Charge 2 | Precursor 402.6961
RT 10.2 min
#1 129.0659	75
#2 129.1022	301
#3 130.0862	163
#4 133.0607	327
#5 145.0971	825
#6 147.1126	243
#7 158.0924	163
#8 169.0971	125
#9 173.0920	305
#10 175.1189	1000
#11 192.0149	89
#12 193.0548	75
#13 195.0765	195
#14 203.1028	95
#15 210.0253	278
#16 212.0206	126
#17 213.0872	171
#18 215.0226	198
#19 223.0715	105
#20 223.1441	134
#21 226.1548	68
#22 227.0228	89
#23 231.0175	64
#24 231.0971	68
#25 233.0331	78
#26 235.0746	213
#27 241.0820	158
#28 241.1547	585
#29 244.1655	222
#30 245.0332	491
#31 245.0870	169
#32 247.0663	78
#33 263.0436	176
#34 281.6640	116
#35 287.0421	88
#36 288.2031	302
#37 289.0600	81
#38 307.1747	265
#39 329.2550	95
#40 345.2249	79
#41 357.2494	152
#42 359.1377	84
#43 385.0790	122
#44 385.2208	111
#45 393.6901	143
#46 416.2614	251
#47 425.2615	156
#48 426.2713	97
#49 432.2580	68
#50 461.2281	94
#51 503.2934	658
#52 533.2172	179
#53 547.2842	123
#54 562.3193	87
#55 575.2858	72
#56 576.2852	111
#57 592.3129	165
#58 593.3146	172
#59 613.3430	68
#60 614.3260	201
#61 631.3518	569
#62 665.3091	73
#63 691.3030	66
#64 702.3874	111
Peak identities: y(1) = 175.12, y(2) = 288.20, y(1)-NH3 = 158.09, b(2)-NH3 = 241.08, prec-H2O++ = 393.69, y(5) = 547.28, y(3) = 345.22, y(4) = 432.26
Best match: QEDSGLR
Estimated confidence: 0.95
Theoretical neutral mass: 803.3773 Da
Mass error: +0.4 ppm
Backbone bonds with an ion: 5 of 6
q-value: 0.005
Protein: Lipid droplet-regulating VLDL assembly factor AUP1 (AUP1, Q9Y679)
Protein's organism: Homo sapiens
Precursor neutral mass: 803.378 Da

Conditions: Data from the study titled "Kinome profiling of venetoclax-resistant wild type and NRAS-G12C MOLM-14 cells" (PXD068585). Sample origin: Homo sapiens. Experimental condition: strain: MOLM-14; material: cells; genotype: NRAS G12C; extract: multiplexed kinase inhibitor bead enrichment. The protease used was trypsin. The peptide ions were fragmented by HCD; the mass spectrometer was Q Exactive HF.